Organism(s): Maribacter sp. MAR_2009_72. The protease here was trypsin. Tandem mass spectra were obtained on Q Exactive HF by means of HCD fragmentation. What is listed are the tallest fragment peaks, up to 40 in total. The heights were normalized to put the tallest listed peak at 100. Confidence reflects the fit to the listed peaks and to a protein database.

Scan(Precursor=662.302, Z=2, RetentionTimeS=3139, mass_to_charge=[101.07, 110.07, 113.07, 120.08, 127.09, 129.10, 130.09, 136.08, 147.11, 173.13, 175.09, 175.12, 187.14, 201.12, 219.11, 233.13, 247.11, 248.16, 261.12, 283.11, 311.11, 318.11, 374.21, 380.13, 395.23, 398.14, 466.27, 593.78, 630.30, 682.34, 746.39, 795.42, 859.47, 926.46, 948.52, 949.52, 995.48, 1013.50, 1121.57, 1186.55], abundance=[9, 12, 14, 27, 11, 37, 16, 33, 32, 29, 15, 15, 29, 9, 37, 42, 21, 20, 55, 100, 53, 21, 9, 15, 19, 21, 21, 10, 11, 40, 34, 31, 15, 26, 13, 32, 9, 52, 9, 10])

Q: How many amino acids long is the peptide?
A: 11 amino acid residues.

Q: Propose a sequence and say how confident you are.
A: M[Oxidation]YSMLSEAFTK, 0.99

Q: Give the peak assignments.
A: 147.11 is y(1) | 248.16 is y(2) | 395.23 is y(3) | 466.27 is y(4) | 682.34 is y(6) | 795.42 is y(7) | 926.46 is y(8) | 1013.50 is y(9) | 311.11 is b(2) | 398.14 is b(3) | 129.10 is y(1)-H2O | 130.09 is y(1)-NH3 | 995.48 is y(9)-H2O | 247.11 is b(2)-CH4SO | 380.13 is b(3)-H2O | 283.11 is a(2) | 630.30 is precursor-CH4SO 2+ | 173.13 is internal-LS-CO | 201.12 is internal-LS | 219.11 is internal-AF | 120.08 is immonium F | 136.08 is immonium Y

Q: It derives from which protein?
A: Uncharacterized protein (SAMN05192540_0664, A0A1H4JZP9, Maribacter dokdonensis), residues 131 to 141; it is shared, with other genes numbering 2.

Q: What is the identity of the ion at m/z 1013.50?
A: Ion: y(9). m/z: 1013.50. Corresponds to the last 9 residues (SMLSEAFTK), charge 1+.